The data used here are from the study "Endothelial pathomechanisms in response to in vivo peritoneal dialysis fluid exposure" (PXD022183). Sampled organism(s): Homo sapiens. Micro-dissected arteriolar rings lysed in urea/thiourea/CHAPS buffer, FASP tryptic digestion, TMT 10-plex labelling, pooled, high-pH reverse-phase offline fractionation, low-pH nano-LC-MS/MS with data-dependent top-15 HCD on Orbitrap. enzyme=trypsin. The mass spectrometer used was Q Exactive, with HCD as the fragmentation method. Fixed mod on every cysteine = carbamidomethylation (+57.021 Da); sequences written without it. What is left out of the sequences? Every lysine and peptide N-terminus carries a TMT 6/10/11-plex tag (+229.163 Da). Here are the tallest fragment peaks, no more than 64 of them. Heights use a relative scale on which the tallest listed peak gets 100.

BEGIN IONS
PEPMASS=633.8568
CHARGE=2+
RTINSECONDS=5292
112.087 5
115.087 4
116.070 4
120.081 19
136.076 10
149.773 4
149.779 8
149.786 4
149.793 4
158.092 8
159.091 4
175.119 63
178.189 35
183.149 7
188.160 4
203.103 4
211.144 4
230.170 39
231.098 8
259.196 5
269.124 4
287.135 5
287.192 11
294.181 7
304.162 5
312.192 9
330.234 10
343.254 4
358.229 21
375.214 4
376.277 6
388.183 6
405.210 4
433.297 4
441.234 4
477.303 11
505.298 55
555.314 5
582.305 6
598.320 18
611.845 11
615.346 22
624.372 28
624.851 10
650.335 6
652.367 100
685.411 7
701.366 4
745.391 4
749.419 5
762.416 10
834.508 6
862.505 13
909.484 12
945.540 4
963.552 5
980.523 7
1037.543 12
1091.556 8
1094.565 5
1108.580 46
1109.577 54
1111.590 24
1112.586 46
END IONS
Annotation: 175.119 (y1 +R); 304.162 (y2 +E); 405.210 (y3 +T); 615.346 (y5 +PL); 762.416 (y6 +F); 909.484 (y7 +F); 980.523 (y8 +A); 287.192 (b1 +G); 358.229 (b2 +A); 505.298 (b3 +F); 652.367 (b4 +F); 749.419 (b5 +P); 862.505 (b6 +L); 963.552 (b7 +T); 158.092 (y1-17); 287.135 (y2-17); 388.183 (y3-17); 598.320 (y5-17); 745.391 (y6-17); 945.540 (b7-18); 259.196 (a1); 330.234 (a2); 477.303 (a3); 624.372 (a4); 834.508 (a6); 624.851 (prec-18^2); 183.149 (PL-28 internal); 203.103 (TE-28 internal); 211.144 (PL internal); 231.098 (TE internal); 294.181 (PLT-18 internal); 312.192 (PLT internal); 441.234 (PLTE internal); 112.087 (immonium R-17); 120.081 (immonium F); 230.170 (cleaved tag)
Sequence: GAFFPLTER
Estimated confidence: 99%
Chemical formula: C57[13C]4H92N13[15N]O15
Calculated mass: 1265.6971 Da
Error: +1.5 ppm
Matched intensity: 62%
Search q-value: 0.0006
From protein: Phospholipid transfer protein (PLTP, P55058)
Location: 236-244
Organism: Homo sapiens
Observed mass: 1265.699 Da